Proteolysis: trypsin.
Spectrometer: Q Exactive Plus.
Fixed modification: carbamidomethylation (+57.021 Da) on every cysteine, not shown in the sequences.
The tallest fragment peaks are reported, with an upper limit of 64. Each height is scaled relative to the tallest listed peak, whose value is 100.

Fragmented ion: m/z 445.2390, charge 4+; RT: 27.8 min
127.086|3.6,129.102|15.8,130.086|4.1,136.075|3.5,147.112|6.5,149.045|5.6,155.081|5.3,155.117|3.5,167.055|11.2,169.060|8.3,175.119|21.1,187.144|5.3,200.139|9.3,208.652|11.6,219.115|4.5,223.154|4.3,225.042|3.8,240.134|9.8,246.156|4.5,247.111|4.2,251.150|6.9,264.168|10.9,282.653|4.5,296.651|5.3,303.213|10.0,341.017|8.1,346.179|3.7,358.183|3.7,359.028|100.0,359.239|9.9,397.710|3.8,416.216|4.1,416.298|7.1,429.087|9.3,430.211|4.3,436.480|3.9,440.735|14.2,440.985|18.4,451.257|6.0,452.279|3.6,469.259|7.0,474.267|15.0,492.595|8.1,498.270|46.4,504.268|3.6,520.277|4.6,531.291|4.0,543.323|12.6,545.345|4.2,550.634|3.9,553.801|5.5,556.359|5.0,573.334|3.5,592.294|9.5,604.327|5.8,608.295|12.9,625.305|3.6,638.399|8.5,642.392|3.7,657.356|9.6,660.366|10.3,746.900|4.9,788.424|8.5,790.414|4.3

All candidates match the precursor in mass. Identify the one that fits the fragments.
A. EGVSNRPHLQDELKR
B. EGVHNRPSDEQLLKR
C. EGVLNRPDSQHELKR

EGVSNRPHLQDELKR, candidate A.

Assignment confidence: 0.99
Peak annotations: 498.270 (y12^3); 175.119 (y1); 440.985 (p-17^4); 440.735 (p-18^4); 608.295 (b11-18^2); 208.652 (y3^2); 264.168 (y4-18^2); 660.366 (y5); 303.213 (y2); 200.139 (y3-17^2); 788.424 (y6); 169.060 (b2-18); 416.298 (y3); 469.259 (y11^3); 451.257 (y7^2); 746.900 (y12^2); 430.211 (b8-18^2); 545.345 (y4); 531.291 (y13^3); 358.183 (internal SNR); 625.305 (b6-18)